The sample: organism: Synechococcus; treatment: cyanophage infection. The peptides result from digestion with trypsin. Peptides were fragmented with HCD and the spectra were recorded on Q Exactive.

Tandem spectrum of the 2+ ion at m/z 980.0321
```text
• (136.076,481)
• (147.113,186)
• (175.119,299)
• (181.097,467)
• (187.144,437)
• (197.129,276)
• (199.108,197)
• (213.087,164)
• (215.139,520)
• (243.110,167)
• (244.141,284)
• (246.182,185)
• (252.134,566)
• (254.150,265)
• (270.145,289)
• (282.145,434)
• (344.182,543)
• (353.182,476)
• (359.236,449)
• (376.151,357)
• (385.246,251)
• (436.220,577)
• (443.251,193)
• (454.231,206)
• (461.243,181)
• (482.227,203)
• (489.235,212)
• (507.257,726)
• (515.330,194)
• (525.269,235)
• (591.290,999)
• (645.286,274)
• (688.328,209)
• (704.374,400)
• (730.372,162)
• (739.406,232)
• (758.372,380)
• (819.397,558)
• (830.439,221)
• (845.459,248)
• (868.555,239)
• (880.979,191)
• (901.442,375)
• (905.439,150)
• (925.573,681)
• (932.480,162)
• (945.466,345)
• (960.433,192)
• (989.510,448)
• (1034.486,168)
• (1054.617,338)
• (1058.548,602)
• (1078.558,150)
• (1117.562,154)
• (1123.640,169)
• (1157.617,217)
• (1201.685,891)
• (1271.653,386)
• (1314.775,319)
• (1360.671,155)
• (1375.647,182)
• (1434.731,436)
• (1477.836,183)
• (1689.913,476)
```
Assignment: PTAPDYIFEGPGELLLVK [0.99]
Modified residues: none | Mass error: +4.9 ppm | Bonds covered: 10 of 17 | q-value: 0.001 | Measured neutral mass: 1958.050 Da | Order taken from the database: P1-T2, P4-D5, P11-L16
Assigned peaks:
```text
• (136.076,481) (imm(Y))
• (147.113,186) (y(1))
• (175.119,299) (unknown)
• (181.097,467) (b(2)-H2O)
• (187.144,437) (unknown)
• (197.129,276) (unknown)
• (199.108,197) (b(2))
• (213.087,164) (unknown)
• (215.139,520) (unknown)
• (243.110,167) (unknown)
• (244.141,284) (unknown)
• (246.182,185) (y(2))
• (252.134,566) (b(3)-H2O)
• (254.150,265) (unknown)
• (270.145,289) (b(3))
• (282.145,434) (unknown)
• (344.182,543) (unknown)
• (353.182,476) (unknown)
• (359.236,449) (unknown)
• (376.151,357) (int. PDY)
• (385.246,251) (unknown)
• (436.220,577) (unknown)
• (443.251,193) (unknown)
• (454.231,206) (a(5))
• (461.243,181) (unknown)
• (482.227,203) (b(5))
• (489.235,212) (int. PDYI)
• (507.257,726) (unknown)
• (515.330,194) (unknown)
• (525.269,235) (unknown)
• (591.290,999) (unknown)
• (645.286,274) (b(6))
• (688.328,209) (unknown)
• (704.374,400) (unknown)
• (730.372,162) (unknown)
• (739.406,232) (unknown)
• (758.372,380) (b(7))
• (819.397,558) (unknown)
• (830.439,221) (unknown)
• (845.459,248) (y(15) 2+)
• (868.555,239) (y(8))
• (880.979,191) (y(16) 2+)
• (901.442,375) (unknown)
• (905.439,150) (b(8))
• (925.573,681) (y(9))
• (932.480,162) (unknown)
• (945.466,345) (unknown)
• (960.433,192) (unknown)
• (989.510,448) (unknown)
• (1034.486,168) (b(9))
• (1054.617,338) (y(10))
• (1058.548,602) (unknown)
• (1078.558,150) (unknown)
• (1117.562,154) (unknown)
• (1123.640,169) (unknown)
• (1157.617,217) (unknown)
• (1201.685,891) (y(11))
• (1271.653,386) (unknown)
• (1314.775,319) (y(12))
• (1360.671,155) (unknown)
• (1375.647,182) (unknown)
• (1434.731,436) (unknown)
• (1477.836,183) (y(13))
• (1689.913,476) (y(15))
```